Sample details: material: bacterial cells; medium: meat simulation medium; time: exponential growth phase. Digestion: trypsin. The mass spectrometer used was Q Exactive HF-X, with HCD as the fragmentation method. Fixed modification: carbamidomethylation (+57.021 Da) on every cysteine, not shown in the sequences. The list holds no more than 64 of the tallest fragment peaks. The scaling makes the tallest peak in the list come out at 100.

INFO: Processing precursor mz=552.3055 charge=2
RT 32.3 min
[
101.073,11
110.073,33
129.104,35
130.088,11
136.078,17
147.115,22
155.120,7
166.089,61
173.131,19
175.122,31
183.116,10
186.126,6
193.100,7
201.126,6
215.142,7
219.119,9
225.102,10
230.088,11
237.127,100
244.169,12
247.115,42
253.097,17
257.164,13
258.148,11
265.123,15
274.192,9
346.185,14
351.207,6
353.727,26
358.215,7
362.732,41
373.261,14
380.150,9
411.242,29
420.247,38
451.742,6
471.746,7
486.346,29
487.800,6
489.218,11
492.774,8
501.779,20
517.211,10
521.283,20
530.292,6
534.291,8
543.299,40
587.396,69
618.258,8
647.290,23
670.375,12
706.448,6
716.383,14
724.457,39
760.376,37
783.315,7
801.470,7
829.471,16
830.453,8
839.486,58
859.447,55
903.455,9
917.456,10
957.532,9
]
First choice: TYDHTIVVR
Confidence: 0.99
Alternatives: none found
Modifications: none | Molecular formula: C49H78N14O15 | Theoretical neutral mass: 1102.5771 Da | Precursor error: +17.5 ppm | Matched intensity: 56% | Protein match: GMP synthase [glutamine-hydrolyzing] (guaA, A0A1D2LS55) | Residues: 451-459 | Taxon: Brochothrix thermosphacta | Stretches of unproven order: none
Annotated peaks:
110.073	imm H
136.078	imm Y
175.122	y1
215.142	internal TI
225.102	internal DH-CO
237.127	a2
253.097	internal DH
257.164	y2-NH3
265.123	b2
274.192	y2
353.727	y6-H2O 2+
362.732	y6 2+
373.261	y3
380.150	b3
411.242	y7-H2O 2+
420.247	y7 2+
486.346	y4
489.218	a4
492.774	y8-H2O 2+
501.779	y8 2+
517.211	b4
543.299	precursor-H2O 2+
587.396	y5
618.258	b5
706.448	y6-H2O
724.457	y6
839.486	y7
Another precursor seems to contribute: VM(ox)VICENPK (2+), giving y1 147.115, y2 244.169, b2 247.115, b3 346.185, y3 358.215, y5 647.290, y6 760.376, y7 859.447